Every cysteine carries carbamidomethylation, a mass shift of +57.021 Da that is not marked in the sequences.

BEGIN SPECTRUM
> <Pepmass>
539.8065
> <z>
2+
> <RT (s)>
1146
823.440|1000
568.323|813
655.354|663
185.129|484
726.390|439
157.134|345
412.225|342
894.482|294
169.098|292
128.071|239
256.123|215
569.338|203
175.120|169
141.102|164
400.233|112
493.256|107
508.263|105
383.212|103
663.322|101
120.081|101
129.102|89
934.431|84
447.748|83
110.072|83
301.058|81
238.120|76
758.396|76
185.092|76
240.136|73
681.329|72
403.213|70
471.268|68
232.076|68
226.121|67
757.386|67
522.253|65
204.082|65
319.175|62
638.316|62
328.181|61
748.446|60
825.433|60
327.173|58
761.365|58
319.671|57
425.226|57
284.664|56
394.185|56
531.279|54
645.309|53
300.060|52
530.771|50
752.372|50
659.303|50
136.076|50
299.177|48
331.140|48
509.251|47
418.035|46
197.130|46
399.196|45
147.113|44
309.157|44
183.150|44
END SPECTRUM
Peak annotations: 823.440 [y8], 568.323 [y5], 655.354 [y6], 185.129 [b2], 726.390 [y7], 157.134 [a2], 412.225 [y8^2], 894.482 [y9], 169.098 [internal-AP], 175.120 [y1], 141.102 [internal-AP-28], 400.233 [y3], 447.748 [y9^2], 185.092 [internal-SP], 240.136 [internal-APA], 471.268 [y4], 226.121 [internal-PQ], 319.175 [y6-18^2], 328.181 [y6^2], 319.671 [y6-17^2], 284.664 [y5^2]
Proposed peptide: AIAPASPAPQR
Certainty: 0.99
Next best: none
Elemental formula: C47H79N15O14
Calculated monoisotopic mass: 1077.5931 Da
Share of listed intensity explained: 64%

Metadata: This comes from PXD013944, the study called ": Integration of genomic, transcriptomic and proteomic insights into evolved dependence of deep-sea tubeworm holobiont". Proteins were subjected to digestion with trypsin. The peptides were measured on LTQ Orbitrap.